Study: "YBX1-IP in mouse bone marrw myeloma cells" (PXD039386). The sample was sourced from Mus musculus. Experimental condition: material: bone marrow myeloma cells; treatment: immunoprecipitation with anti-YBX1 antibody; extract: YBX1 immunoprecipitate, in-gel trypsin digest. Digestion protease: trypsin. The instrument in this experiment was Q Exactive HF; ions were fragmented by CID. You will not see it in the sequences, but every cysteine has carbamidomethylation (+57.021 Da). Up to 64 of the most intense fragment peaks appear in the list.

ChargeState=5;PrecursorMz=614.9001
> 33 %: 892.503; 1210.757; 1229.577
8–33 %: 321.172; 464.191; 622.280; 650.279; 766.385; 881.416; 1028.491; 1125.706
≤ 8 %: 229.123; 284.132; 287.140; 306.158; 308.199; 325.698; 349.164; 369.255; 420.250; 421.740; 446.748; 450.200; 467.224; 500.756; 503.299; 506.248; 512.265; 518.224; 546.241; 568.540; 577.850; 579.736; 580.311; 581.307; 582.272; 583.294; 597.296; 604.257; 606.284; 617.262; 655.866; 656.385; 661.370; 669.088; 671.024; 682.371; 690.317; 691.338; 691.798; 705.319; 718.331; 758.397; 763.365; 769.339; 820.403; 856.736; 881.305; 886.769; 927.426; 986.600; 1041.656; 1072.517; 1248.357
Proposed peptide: LDSVAQWMEHFETWPAHLPIVAHAER
Est. probability: 90%
Could also be: none in contention
Elemental formula: C141H204N38O38S
Backbone bonds with an ion: 7 of 25
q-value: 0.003
Source protein: Multifunctional protein CAD (Cad, B2RQC6)
Protein's organism: Mus musculus
Residues whose order the peaks leave open: L1-E9, H10-W14, P15-H17, P19-I20, H23-R26
Fragment annotation:
y2-NH3	287.140
y8^2	446.748
y9^2	503.299
y4	512.265
y5	583.294
b6-NH3	597.296
y12^2	655.866
y17^3	671.024
y6	682.371
y8	892.503